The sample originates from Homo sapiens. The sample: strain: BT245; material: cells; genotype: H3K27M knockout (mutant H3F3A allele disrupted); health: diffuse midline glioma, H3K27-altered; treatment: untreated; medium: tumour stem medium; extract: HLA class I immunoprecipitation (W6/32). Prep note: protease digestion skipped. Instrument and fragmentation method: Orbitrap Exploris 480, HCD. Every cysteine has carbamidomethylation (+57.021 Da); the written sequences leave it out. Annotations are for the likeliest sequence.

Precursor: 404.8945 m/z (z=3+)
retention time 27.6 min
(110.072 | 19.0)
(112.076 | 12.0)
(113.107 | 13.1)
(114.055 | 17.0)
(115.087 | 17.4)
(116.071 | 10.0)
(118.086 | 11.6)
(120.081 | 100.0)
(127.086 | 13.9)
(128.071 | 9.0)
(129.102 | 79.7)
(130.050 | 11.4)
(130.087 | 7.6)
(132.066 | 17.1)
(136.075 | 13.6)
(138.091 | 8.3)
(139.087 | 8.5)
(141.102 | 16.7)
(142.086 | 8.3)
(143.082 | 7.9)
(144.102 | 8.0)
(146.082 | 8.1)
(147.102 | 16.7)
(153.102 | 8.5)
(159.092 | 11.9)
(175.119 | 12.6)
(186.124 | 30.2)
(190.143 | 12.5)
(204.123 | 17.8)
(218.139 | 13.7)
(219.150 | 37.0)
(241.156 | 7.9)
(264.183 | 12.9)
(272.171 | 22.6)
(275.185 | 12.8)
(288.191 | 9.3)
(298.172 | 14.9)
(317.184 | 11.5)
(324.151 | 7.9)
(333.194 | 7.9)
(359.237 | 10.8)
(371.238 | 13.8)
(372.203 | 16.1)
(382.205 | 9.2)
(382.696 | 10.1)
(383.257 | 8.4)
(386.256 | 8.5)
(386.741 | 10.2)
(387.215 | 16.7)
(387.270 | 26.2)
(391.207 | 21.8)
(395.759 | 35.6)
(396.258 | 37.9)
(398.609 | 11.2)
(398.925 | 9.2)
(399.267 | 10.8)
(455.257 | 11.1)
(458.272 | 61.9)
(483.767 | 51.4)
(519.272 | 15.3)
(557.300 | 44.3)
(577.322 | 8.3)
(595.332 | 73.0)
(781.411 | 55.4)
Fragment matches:
175.119,y1 +R
272.171,y2 +P
371.238,y3 +V
186.124,y3²⁺
458.272,y4 +S
595.332,y5 +H
298.172,y5²⁺
781.411,y6 +W
391.207,y6²⁺
455.257,y7²⁺ +K
483.767,y8²⁺ +G
557.300,y9²⁺ +F
577.322,y5-H2O
382.205,y6-H2O²⁺
382.696,y6-NH3²⁺
219.150,a2
333.194,internal FGK
372.203,internal GKW
519.272,internal FGKW
110.072,H immonium
120.081,F immonium
159.092,W immonium
Possible identities:
1. VFGKWHSVPR	99%
Mods: none
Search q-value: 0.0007
Protein's organism: Homo sapiens
Neutral mass: 1211.662 Da
Residues whose order the peaks leave open: none